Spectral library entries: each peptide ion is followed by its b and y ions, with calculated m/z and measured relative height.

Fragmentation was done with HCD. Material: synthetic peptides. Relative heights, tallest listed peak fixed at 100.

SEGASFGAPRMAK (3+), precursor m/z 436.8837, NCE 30
{147.113, 14} <y1>
{217.082, 39} <b2>
{218.150, 4} <y2>
{274.103, 9} <b3>
{301.676, 4} <y5²⁺>
{337.194, 3} <y6²⁺>
{365.705, 16} <y7²⁺>
{439.239, 34} <y8²⁺>
{482.755, 38} <y9²⁺>
{518.274, 8} <y10²⁺>
{546.785, 36} <y11²⁺>
{602.344, 50} <y5>
{611.306, 1} <y12²⁺>
{673.381, 17} <y6>
{730.403, 100} <y7>
{877.471, 24} <y8>
{964.503, 14} <y9>

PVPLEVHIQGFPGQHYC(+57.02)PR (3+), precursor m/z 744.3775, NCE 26
{175.119, 1} <y1>
{197.128, 31} <b2>
{272.172, 2} <y2>
{294.181, 1} <b3>
{366.666, 2} <y5²⁺>
{507.732, 11} <y8²⁺>
{595.266, 4} <y4>
{609.777, 1} <y10²⁺>
{730.349, 5} <y12²⁺>
{732.325, 3} <y5>
{798.878, 13} <y13²⁺>
{848.412, 7} <y14²⁺>
{912.934, 7} <y15²⁺>
{969.476, 4} <y16²⁺>
{1014.457, 10} <y8>
{1018.002, 100} <y17²⁺>
{1217.668, 2} <b11>
{1218.547, 3} <y10>
{1346.606, 3} <y11>

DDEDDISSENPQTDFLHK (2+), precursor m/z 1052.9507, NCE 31
{231.061, 21} <b2>
{284.172, 21} <y2>
{360.104, 38} <b3>
{397.256, 10} <y3>
{475.131, 17} <b4>
{544.324, 23} <y4>
{590.158, 53} <b5>
{659.351, 14} <y5>
{703.242, 22} <b6>
{760.399, 13} <y6>
{985.510, 100} <y8>
{1099.553, 32} <y9>
{1228.596, 10} <y10>
{1315.628, 28} <y11>
{1402.660, 80} <y12>

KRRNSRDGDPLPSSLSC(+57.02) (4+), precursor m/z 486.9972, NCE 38
{179.048, 100} <y1>
{221.156, 1} <b3²⁺>
{266.081, 37} <y2>
{278.177, 1} <b4²⁺>
{285.203, 1} <b2>
{305.174, 1} <b7³⁺>
{324.181, 1} <b8³⁺>
{362.523, 37} <b9³⁺>
{394.874, 12} <b10³⁺>
{399.744, 5} <b6²⁺>
{432.569, 16} <b11³⁺>
{441.304, 1} <b3>
{457.257, 10} <b7²⁺>
{464.920, 4} <b12³⁺>
{485.768, 6} <b8²⁺>
{493.931, 4} <b13³⁺>
{522.941, 2} <b14³⁺>
{543.282, 42} <b9²⁺>
{591.808, 4} <b10²⁺>
{648.350, 21} <b11²⁺>
{696.876, 1} <b12²⁺>
{740.392, 2} <b13²⁺>
{783.908, 2} <b14²⁺>

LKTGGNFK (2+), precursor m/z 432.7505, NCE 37
{147.113, 28} <y1>
{242.186, 7} <b2>
{294.181, 26} <y2>
{465.246, 17} <y4>
{522.267, 38} <y5>
{623.315, 100} <y6>
{751.410, 16} <y7>